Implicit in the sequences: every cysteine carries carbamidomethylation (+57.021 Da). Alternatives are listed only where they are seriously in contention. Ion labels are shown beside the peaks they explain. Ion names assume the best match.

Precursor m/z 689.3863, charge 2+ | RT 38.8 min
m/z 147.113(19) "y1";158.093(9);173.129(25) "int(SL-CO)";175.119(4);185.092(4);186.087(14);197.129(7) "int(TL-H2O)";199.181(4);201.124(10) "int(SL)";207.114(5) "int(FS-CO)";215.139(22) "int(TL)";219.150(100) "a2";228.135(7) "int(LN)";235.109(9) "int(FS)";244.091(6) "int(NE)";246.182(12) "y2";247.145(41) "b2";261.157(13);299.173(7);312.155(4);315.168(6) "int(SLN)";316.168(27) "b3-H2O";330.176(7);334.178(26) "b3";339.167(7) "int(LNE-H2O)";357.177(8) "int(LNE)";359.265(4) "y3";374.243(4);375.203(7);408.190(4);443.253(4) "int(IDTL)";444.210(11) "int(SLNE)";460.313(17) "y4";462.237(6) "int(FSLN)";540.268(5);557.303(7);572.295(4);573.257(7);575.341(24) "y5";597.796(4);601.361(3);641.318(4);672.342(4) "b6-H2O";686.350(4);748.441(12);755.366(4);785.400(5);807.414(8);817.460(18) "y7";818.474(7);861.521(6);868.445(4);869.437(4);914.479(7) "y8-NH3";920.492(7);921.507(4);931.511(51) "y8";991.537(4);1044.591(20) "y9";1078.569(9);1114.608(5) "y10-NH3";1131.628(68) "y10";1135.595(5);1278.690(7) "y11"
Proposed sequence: VFSLNEIDTLVK, probability 0.99
PTMs: none
Measured neutral mass: 1376.758 Da
Order not shown by the fragments: E6-I7

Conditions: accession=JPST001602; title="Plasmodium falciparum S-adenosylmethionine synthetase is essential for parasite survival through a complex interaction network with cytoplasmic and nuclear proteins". Recorded for this sample: organism: Plasmodium falciparum; strain: NF54; extract: streptavidin pull-down of biotinylated proteins; method: nanoLC-MS/MS Orbitrap Exploris 480 DDA positive mode. The enzyme used for digestion was trypsin. Fragmentation mode: HCD.